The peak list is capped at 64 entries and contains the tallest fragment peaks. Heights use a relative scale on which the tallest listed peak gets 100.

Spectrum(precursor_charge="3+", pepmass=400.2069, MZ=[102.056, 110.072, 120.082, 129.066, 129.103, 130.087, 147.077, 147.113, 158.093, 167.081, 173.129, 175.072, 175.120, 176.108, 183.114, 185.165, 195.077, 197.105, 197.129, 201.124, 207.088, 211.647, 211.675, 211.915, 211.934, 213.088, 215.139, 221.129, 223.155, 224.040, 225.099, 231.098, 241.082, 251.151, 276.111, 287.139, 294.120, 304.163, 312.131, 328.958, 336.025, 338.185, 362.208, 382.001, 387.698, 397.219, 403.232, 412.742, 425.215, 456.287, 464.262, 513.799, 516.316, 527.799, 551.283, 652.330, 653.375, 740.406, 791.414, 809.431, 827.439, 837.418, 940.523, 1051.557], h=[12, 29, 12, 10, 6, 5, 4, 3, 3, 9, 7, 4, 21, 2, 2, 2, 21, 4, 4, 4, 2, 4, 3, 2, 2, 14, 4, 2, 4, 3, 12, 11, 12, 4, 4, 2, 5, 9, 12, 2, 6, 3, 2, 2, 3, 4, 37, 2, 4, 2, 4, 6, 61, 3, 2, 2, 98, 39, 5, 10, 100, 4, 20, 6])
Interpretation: EELSSHLVER - 0.99
Molecular formula: C50H83N15O19
Theoretical neutral mass: 1197.5990 Da
Precursor error: -0.1 ppm
Explained intensity: 77%
Backbone bonds with an ion: 8 of 9
Source protein: Chaperone protein DnaK (dnaK, P17820)
Location: 276-285
Observed mass: 1197.599 Da
Specificity: one end was not made by the enzyme
Explained peaks: {"a1": 102.056, "imm H": 110.072, "SS-CO internal": 147.077, "y1-NH3": 158.093, "LS-CO internal": 173.129, "SS internal": 175.072, "y1": 175.120, "LS-H2O internal": 183.114, "SH-CO internal": 197.105, "LS internal": 201.124, "SH-H2O internal": 207.088, "HL-CO internal": 223.155, "SH internal": 225.099, "a2": 231.098, "b2-H2O": 241.082, "HL internal": 251.151, "y2-NH3": 287.139, "SSH-H2O internal": 294.120, "y2": 304.163, "SSH internal": 312.131, "SHL internal": 338.185, "y3": 403.232, "LSSH internal": 425.215, "y4": 516.316, "y5": 653.375, "y6": 740.406, "y7-H2O": 809.431, "y7": 827.439, "y8": 940.523, "y9-H2O": 1051.557}

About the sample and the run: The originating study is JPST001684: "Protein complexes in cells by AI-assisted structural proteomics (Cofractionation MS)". The sample was taken from Bacillus subtilis subsp. subtilis str. 168. Experimental condition: strain: 168. For digestion, trypsin was used. Note that the instrument was Q Exactive.